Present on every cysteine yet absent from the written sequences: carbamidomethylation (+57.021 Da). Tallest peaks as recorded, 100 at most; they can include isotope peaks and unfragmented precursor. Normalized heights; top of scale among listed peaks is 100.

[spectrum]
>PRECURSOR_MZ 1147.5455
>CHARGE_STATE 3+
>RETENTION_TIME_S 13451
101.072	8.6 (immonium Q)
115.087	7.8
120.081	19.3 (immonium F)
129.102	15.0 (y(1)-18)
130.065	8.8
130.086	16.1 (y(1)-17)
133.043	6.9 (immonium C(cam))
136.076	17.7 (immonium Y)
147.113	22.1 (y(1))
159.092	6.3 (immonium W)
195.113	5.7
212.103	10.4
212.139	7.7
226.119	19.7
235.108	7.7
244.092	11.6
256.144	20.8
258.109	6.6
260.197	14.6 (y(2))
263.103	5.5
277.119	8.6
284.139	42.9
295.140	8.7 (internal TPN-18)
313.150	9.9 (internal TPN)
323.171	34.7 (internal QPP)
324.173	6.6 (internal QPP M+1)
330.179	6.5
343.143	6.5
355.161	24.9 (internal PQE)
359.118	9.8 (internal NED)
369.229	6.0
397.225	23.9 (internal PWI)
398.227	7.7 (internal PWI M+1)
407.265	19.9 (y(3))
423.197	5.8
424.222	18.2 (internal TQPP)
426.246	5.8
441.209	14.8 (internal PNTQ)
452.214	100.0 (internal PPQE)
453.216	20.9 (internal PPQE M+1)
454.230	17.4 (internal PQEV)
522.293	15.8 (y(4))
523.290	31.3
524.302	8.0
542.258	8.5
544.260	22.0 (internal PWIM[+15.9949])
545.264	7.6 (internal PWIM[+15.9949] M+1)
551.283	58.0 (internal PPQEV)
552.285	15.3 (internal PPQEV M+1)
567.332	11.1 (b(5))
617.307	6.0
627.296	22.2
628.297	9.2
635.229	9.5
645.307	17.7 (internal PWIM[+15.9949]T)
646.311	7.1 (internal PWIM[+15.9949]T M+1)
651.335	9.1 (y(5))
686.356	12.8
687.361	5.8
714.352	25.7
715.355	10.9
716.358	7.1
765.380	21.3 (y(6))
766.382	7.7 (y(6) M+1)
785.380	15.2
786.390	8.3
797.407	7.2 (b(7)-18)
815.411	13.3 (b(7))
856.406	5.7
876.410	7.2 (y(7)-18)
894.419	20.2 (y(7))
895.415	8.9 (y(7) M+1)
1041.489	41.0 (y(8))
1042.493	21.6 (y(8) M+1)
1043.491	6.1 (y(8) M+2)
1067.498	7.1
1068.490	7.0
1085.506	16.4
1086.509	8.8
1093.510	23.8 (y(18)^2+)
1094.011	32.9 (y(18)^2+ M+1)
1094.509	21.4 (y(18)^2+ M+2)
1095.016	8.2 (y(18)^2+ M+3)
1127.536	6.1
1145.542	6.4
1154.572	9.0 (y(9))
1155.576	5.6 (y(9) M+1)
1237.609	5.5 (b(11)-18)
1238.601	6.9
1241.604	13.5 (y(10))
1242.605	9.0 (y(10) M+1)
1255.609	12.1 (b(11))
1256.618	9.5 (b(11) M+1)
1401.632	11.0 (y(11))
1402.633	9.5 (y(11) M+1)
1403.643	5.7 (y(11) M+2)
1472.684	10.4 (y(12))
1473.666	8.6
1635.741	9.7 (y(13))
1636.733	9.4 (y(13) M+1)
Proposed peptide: VAPWIM[+15.9949]TPNTQPPQEVYACSIFENEDFLK
P(correct): 99%
Other possibilities: none close
Molecular formula: C156H230N36O48S2 | Precursor mass error: +1.2 ppm | Share of listed intensity explained: 68% | Cleavages seen: 16 of 28 | Taxon: Homo sapiens | Precursor neutral mass: 3439.615 Da | Order not shown by the fragments: V1-I5, M6-T7, P8-Q11, P12-V16

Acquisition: Taxon: Homo sapiens. Sample conditions: material: peripheral blood mononuclear cells; treatment: untreated control; extract: nuclear proteins; method: Q Exactive LC-MS/MS. The proteins underwent trypsin digestion. The peptide ions were fragmented by HCD.